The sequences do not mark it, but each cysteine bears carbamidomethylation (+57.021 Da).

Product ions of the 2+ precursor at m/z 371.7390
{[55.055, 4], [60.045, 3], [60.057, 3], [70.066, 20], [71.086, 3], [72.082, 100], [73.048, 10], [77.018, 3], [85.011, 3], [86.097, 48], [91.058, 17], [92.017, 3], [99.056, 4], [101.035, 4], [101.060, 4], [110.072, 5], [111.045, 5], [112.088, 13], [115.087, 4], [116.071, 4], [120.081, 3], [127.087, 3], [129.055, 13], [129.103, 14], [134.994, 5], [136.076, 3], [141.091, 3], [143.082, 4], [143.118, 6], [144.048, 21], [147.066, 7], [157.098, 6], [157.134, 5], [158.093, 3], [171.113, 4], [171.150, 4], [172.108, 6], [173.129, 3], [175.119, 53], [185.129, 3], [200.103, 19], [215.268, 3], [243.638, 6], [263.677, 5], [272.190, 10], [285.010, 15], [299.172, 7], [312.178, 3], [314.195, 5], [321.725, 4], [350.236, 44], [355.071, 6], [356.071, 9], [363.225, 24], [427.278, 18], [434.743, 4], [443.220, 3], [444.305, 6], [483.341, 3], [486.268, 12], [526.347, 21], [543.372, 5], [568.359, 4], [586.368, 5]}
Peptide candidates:
#1 GVAALRR | 45%
Peak assignments:
{[55.055, 4] "unassigned", [60.045, 3] "unassigned", [60.057, 3] "unassigned", [70.066, 20] "unassigned", [71.086, 3] "unassigned", [72.082, 100] "imm(V)", [73.048, 10] "unassigned", [77.018, 3] "unassigned", [85.011, 3] "unassigned", [86.097, 48] "imm(L/I)", [91.058, 17] "unassigned", [92.017, 3] "unassigned", [99.056, 4] "unassigned", [101.035, 4] "unassigned", [101.060, 4] "unassigned", [110.072, 5] "unassigned", [111.045, 5] "unassigned", [112.088, 13] "imm(R-NH3)", [115.087, 4] "int. AA-CO", [116.071, 4] "unassigned", [120.081, 3] "unassigned", [127.087, 3] "unassigned", [129.055, 13] "unassigned", [129.103, 14] "a2+", [134.994, 5] "unassigned", [136.076, 3] "unassigned", [141.091, 3] "unassigned", [143.082, 4] "int. AA", [143.118, 6] "int. VA-CO", [144.048, 21] "unassigned", [147.066, 7] "unassigned", [157.098, 6] "b2+", [157.134, 5] "int. AL-CO", [158.093, 3] "y1-NH3+", [171.113, 4] "int. VA", [171.150, 4] "unassigned", [172.108, 6] "unassigned", [173.129, 3] "unassigned", [175.119, 53] "y1+", [185.129, 3] "int. AL", [200.103, 19] "unassigned", [215.268, 3] "unassigned", [243.638, 6] "unassigned", [263.677, 5] "unassigned", [272.190, 10] "unassigned", [285.010, 15] "unassigned", [299.172, 7] "b4+", [312.178, 3] "unassigned", [314.195, 5] "y2-NH3+", [321.725, 4] "unassigned", [350.236, 44] "unassigned", [355.071, 6] "unassigned", [356.071, 9] "unassigned", [363.225, 24] "prec-NH3++", [427.278, 18] "y3-NH3+", [434.743, 4] "unassigned", [443.220, 3] "unassigned", [444.305, 6] "y3+", [483.341, 3] "unassigned", [486.268, 12] "unassigned", [526.347, 21] "unassigned", [543.372, 5] "unassigned", [568.359, 4] "b6+", [586.368, 5] "unassigned"}

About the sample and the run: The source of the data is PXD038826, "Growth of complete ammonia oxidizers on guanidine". Sampled organism(s): Candidatus Nitrospira inopinata. Cells lysed in urea/thiourea, reduced with DTT, alkylated with iodoacetamide, trypsin digested, desalted on C18 ZipTips; nanoLC-MS on Q Exactive HF, Orbitrap MS 350-1550 m/z at 120,000 resolution. Protease used: trypsin. Acquisition: HCD on Q Exactive HF.